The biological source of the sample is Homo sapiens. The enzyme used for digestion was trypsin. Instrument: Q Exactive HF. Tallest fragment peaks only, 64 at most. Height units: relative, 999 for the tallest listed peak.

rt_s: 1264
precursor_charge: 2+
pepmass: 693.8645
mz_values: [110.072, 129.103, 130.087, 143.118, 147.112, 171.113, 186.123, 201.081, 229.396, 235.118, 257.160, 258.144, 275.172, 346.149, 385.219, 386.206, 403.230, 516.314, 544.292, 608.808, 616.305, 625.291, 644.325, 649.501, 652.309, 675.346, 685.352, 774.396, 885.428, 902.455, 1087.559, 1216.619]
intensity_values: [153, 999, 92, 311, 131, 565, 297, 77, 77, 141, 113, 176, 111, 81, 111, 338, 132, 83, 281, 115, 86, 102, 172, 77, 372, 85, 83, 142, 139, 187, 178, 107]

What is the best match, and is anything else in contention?
1. VAEGKQEEIQQK - 99%

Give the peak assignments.
y1-H2O at 129.103, y1-NH3 at 130.087, a2 at 143.118, y1 at 147.112, b2 at 171.113, internal GK at 186.123, y2-H2O at 257.160, y2-NH3 at 258.144, y2 at 275.172, y3-H2O at 385.219, y3-NH3 at 386.206, y3 at 403.230, y4 at 516.314, y9++ at 544.292, y10++ at 608.808, y11++ at 644.325, precursor-NH3++ at 685.352, y6 at 774.396, y7-NH3 at 885.428, y7 at 902.455, y9 at 1087.559, y10 at 1216.619

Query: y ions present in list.
y1, y2, y3, y4, y6, y7, y9, y10 and y11.